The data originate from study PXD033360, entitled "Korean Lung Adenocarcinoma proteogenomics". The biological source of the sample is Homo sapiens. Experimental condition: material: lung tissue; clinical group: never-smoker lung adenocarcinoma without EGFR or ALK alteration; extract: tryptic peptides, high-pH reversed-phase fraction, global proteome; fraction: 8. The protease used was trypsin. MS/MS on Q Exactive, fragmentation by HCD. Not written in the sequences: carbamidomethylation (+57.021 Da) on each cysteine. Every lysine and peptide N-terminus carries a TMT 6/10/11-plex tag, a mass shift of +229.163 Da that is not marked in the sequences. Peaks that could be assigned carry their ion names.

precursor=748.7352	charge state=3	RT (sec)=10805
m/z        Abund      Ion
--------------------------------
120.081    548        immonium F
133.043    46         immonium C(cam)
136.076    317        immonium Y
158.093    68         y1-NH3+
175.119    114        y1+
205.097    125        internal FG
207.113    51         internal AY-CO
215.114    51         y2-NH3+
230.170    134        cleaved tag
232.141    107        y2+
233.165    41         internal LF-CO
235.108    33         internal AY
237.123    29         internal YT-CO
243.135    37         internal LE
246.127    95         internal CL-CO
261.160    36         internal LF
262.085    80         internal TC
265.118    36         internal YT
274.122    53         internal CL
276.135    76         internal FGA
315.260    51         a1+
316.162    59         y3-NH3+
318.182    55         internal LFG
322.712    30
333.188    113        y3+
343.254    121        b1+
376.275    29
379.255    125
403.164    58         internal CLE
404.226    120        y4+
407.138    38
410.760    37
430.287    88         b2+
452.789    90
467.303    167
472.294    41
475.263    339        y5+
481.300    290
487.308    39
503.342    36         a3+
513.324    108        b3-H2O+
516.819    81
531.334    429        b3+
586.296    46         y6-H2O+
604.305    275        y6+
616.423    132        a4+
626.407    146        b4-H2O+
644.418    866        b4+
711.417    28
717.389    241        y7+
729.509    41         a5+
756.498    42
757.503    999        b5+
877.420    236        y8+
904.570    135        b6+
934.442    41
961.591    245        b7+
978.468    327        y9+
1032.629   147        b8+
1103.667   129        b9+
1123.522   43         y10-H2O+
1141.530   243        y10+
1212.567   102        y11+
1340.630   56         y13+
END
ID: ISTILFGAAYTCLEAATGR - near certain
Mods: only the fixed ones
Elemental formula: C97[13C]4H163N24[15N]O30S
Backbone bonds with an ion: 18 of 18
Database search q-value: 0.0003
Protein match: Aminopeptidase B (RNPEP, Q9H4A4)
Precursor neutral mass: 2243.184 Da
Residues whose order the peaks leave open: none